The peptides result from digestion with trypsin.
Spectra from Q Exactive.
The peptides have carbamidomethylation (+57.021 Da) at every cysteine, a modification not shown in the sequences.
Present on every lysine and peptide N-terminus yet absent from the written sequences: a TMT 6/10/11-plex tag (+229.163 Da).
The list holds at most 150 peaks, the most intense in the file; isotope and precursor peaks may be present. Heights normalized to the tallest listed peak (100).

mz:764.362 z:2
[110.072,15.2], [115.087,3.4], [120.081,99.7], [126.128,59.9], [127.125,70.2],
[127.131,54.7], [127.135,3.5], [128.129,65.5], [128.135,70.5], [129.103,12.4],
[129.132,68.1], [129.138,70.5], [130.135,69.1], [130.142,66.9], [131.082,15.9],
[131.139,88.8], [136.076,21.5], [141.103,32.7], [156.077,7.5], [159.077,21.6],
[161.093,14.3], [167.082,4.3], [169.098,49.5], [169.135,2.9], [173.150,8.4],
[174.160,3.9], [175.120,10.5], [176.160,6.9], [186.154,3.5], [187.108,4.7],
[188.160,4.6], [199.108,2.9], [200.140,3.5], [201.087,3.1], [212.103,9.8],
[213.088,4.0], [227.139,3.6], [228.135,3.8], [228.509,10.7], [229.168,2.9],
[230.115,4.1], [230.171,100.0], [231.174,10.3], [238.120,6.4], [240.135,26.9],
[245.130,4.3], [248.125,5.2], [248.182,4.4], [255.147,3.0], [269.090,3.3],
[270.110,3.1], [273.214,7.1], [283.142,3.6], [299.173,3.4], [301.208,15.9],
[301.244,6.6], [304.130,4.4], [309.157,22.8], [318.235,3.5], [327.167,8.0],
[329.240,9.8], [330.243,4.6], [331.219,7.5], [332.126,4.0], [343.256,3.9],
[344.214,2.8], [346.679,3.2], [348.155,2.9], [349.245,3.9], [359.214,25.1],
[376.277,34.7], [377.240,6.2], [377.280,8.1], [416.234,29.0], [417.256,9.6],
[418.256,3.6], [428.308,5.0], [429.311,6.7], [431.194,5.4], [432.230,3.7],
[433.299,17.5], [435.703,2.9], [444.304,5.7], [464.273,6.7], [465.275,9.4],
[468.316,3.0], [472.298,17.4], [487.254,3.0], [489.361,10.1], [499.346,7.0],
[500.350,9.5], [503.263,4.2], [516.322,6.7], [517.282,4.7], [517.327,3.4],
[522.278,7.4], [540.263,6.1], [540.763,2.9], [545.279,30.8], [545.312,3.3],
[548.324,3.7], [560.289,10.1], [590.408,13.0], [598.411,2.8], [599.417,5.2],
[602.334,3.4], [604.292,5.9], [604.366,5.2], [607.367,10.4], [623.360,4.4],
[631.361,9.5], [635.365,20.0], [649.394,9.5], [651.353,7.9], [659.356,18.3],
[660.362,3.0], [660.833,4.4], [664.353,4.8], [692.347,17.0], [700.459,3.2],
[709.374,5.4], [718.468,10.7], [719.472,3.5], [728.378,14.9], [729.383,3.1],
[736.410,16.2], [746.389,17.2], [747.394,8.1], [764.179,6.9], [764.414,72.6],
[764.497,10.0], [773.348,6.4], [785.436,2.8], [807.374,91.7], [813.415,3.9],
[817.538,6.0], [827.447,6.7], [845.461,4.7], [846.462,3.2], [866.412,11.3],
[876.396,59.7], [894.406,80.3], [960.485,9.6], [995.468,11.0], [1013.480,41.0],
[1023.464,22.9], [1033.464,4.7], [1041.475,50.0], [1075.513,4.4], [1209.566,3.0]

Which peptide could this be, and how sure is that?
ADEFDSFPAASAA [0.99]

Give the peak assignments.
161.093: y2; 248.125: y3; 487.254: y6; 301.208: b1; 416.234: b2; 545.279: b3; 692.347: b4; 807.374: b5; 894.406: b6; 1041.475: b7; 1209.566: b9; 230.115: y3-H2O; 876.396: b6-H2O; 1023.464: b7-H2O; 273.214: a1; 517.282: a3; 664.353: a4; 866.412: a6; 1013.480: a7; 240.135: PAA internal; 327.167: PAAS internal; 120.081: imm. F; 230.171: whole tag; 126.128: reporter ion; 127.125: reporter ion; 127.131: reporter ion; 127.135: reporter ion; 128.129: reporter ion; 128.135: reporter ion; 129.132: reporter ion; 129.138: reporter ion; 130.135: reporter ion; 130.142: reporter ion; 131.139: reporter ion; 231.174: whole tag 13C

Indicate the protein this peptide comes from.
Elongation factor 1-beta (EFB1, P32471), residues 59 to 71.

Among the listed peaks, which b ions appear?
b1, b2, b3, b4, b5, b6, b7 and b9.